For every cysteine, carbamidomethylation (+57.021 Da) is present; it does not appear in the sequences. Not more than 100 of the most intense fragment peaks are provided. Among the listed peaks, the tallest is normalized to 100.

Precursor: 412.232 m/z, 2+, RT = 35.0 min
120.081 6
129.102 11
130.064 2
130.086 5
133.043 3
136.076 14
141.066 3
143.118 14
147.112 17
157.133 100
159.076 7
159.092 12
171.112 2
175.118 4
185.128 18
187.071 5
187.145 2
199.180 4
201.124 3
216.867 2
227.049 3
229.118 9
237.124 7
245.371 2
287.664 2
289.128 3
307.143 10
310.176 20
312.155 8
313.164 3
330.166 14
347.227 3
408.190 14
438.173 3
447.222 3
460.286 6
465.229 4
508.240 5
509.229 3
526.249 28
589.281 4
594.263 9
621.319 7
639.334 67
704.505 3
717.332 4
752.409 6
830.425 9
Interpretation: AIIDTYK
Confidence in the match: confident, 99%
Modified residues: none | Elemental formula: C38H62N8O12 | Bond coverage: 5 of 6 | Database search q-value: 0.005 | Source protein: Platelet glycoprotein 4 (CD36, P16671) | Protein positions: 225-231
Identified fragments: 157.133 = a2; 639.334 = y5; 526.249 = y4; 310.176 = y2; 185.128 = b2; 147.112 = y1; 136.076 = immonium Y; 330.166 = internal-IDT; 129.102 = y1-H2O; 229.118 = internal-ID; 312.155 = internal-IDT-H2O; 621.319 = y5-H2O; 752.409 = y6; 130.086 = y1-NH3; 508.240 = y4-H2O; 201.124 = internal-ID-CO; 509.229 = y4-NH3

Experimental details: Sample from Homo sapiens. The study compares the secreted proteome of human bone marrow mesenchymal stromal cells with that of leukocyte- and platelet-rich fibrin, an established growth-factor therapy, in the context of wound healing and regeneration. Conditioned media from three donors per group were analysed by label-free quantitative proteomics, with an additional pooled sample per group. The sample: material: L-PRF conditioned medium; extract: conditioned medium, 3 kDa ultrafiltration. Peptides were generated by digestion with trypsin. The measurements used LTQ Orbitrap Elite as the mass spectrometer and HCD for fragmentation.